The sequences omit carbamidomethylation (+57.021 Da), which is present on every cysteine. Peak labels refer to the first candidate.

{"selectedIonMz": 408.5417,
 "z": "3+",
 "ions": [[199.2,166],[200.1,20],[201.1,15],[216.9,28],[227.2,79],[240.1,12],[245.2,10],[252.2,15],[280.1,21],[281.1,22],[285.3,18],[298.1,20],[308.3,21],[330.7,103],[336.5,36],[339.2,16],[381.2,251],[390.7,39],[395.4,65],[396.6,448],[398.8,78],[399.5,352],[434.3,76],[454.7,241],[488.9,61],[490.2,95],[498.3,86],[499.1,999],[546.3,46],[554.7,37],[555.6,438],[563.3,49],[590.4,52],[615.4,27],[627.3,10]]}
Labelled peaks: 199.2: b2-H2O, 281.1: y5(2+), 330.7: y6(2+), 381.2: y7(2+), 396.6: b7(2+), 454.7: y8(2+), 546.3: b5-H2O
Match: ESVFTVEGGHR[+6.0201]
Estimated probability: 0.99
Chemical formula: C46[13C]6H80N16O18
Error: -0.4 ppm
Bonds covered: 5 of 10
Source protein: Prohibitin-2 (PHB2, Q99623)
Location: 38-48
Order not fixed by the main ion series: E1-V3, G8-R11

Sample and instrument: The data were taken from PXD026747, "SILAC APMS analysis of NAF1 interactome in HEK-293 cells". The sample was sourced from Homo sapiens. Conditions of this sample: strain: Flp-In T-REx 293; material: cells; time: 3 h induction. The digesting enzyme was trypsin. Run on LTQ Orbitrap Elite. Fragment tolerance: 0.5 m/z.